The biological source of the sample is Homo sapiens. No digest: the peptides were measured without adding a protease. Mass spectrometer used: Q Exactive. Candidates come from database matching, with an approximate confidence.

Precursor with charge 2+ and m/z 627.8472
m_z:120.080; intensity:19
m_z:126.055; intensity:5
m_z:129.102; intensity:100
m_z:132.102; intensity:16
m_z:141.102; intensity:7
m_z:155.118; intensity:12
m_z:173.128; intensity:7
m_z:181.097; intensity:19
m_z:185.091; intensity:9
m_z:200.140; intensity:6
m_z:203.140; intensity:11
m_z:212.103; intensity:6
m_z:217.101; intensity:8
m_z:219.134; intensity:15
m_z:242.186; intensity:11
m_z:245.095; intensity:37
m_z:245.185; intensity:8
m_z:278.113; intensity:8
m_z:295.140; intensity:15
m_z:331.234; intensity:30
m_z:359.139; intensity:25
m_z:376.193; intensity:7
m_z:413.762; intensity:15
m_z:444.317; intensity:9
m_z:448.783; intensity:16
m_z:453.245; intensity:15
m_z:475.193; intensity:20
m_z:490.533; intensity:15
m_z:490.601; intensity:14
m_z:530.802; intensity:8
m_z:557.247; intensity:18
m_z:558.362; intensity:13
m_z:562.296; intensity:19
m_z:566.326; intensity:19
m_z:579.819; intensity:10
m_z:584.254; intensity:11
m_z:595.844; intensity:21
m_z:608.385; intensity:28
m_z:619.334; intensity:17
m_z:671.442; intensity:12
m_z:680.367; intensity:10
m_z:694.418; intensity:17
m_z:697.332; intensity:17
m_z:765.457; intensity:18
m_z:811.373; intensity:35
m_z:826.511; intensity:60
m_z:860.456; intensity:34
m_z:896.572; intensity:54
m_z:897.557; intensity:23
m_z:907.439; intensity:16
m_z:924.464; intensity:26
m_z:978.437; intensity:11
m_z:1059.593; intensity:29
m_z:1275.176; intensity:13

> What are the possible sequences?
1) M[Oxidation]PNPQLNIKAL (high, 98%)

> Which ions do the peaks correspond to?
896.57 -> y8 | 245.10 -> b2 | 811.37 -> b7 | 331.23 -> y3 | 1059.59 -> b10-64 | 924.46 -> b8 | 359.14 -> b3 | 595.84 -> parent-64^2 | 566.33 -> int. PQLNI | 562.30 -> b10^2 | 181.10 -> b2-64 | 697.33 -> b6 | 619.33 -> parent-17^2 | 907.44 -> b8-17 | 448.78 -> y8^2 | 132.10 -> y1 | 295.14 -> b3-64 | 453.25 -> int. NPQL | 558.36 -> y5 | 671.44 -> y6 | 203.14 -> y2 | 584.25 -> b5 | 444.32 -> y4 | 217.10 -> a2

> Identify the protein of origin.
3-keto-steroid reductase/17-beta-hydroxysteroid dehydrogenase 7 (HSD17B7, P56937), residues 94 to 104.

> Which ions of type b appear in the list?
b2, b3, b5, b6, b7, b8 and b10.

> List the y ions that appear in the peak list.
y1, y2, y3, y4, y5, y6 and y8.